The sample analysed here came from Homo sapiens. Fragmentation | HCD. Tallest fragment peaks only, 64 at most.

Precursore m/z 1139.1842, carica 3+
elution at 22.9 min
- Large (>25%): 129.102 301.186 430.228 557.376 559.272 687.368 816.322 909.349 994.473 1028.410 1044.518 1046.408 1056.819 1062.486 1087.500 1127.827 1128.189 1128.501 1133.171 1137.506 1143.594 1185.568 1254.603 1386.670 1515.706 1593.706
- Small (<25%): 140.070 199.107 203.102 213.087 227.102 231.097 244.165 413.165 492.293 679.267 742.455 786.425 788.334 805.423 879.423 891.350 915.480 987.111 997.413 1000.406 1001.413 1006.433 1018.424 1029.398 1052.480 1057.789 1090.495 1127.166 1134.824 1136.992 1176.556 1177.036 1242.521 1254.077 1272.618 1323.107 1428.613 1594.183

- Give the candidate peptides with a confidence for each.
    ETPEGEEHHPVADTENKENEVEEVKEEGPK (0.99)

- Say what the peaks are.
  129.102 is y1-H2O, 199.107 is int TP, 203.102 is a2, 213.087 is b2-H2O, 227.102 is int PE, 231.097 is b2, 244.165 is y2, 301.186 is y3, 413.165 is int PEGE, 430.228 is y4, 559.272 is y5, 679.267 is int PEGEEH, 687.368 is y6, 786.425 is y7, 879.423 is y15 2+, 891.350 is b8-H2O, 909.349 is b8, 915.480 is y8, 994.473 is y17 2+, 1006.433 is b18-H2O 2+, 1018.424 is a9, 1028.410 is b9-H2O, 1044.518 is y9, 1046.408 is b9, 1062.486 is y28 3+, 1087.500 is y19 2+, 1133.171 is precursor-H2O 3+, 1136.992 is b20 2+, 1143.594 is y10, 1176.556 is y21-H2O 2+, 1177.036 is y21-NH3 2+, 1185.568 is y21 2+, 1242.521 is b11, 1254.077 is y22 2+, 1254.603 is y11-H2O, 1272.618 is y11, 1386.670 is y12, 1428.613 is b13, 1515.706 is y13